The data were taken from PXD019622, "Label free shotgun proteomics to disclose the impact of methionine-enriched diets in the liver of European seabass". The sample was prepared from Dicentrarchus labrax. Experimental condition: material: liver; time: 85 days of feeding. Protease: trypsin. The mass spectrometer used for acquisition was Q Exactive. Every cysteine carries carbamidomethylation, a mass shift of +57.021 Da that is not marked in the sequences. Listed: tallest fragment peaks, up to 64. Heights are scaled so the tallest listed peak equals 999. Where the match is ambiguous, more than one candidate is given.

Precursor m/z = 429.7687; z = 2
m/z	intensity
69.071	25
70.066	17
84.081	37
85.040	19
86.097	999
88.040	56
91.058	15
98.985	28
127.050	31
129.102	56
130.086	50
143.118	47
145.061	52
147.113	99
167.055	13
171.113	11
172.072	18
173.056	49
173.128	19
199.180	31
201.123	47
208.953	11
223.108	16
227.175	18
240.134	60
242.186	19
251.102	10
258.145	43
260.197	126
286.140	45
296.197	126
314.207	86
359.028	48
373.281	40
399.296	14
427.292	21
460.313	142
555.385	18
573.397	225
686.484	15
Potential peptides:
* DGILSLLK (firm)
Formula: C39H71N9O12
Theoretical neutral mass: 857.5222 Da
Mass error: +0.7 ppm
Protein match: DnaJ homolog subfamily B member 11 (dnajb11, A0A8C4P1G2)
Species: Dicentrarchus labrax
Fragment ions:
84.081  Imm-K-NH3
86.097  Imm-L/I
88.040  a1+
129.102  y1-H2O+
130.086  y1-NH3+
143.118  internal-GI-CO
145.061  a2+
147.113  y1+
171.113  internal-GI
173.056  b2+
173.128  internal-LS-CO
199.180  internal-IL-CO
201.123  internal-LS
227.175  internal-IL
242.186  y2-H2O+
258.145  a3+
260.197  y2+
286.140  b3+
296.197  internal-ILS-H2O
314.207  internal-ILS
373.281  y3+
427.292  internal-ILSL
460.313  y4+
555.385  y5-H2O+
573.397  y5+
686.484  y6+